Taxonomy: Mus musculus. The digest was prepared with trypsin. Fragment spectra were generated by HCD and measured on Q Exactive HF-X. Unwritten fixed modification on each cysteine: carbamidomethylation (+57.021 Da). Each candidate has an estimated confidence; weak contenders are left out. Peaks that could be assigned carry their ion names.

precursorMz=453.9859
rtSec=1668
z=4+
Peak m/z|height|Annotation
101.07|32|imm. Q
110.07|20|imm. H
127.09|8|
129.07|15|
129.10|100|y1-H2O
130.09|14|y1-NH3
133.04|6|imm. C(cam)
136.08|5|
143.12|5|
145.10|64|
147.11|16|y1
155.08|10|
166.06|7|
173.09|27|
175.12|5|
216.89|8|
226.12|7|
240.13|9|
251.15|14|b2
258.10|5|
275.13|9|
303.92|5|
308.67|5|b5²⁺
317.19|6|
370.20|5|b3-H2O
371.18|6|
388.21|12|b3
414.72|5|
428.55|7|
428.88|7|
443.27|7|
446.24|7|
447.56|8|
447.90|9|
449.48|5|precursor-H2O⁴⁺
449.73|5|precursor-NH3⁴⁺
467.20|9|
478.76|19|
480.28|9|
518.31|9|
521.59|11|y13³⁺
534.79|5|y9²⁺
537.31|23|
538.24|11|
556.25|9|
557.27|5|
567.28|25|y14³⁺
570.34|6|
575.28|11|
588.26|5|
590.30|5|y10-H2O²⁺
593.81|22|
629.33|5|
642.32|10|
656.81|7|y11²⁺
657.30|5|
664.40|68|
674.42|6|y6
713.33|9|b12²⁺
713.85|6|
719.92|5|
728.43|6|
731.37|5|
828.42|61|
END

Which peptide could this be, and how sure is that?
- IHHLDECPHSQALKK, confident, 99%

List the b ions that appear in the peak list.
b2, b3, b5 and b12.

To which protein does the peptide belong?
Anterior gradient protein 2 homolog (Agr2, O88312), residues 75 to 89.

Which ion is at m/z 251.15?
The signal at m/z 251.15 is annotated b2: the first 2 residues (IH), charge 1+.

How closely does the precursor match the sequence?
m/z calculated: 453.9848. Resulting error: +2.4 ppm.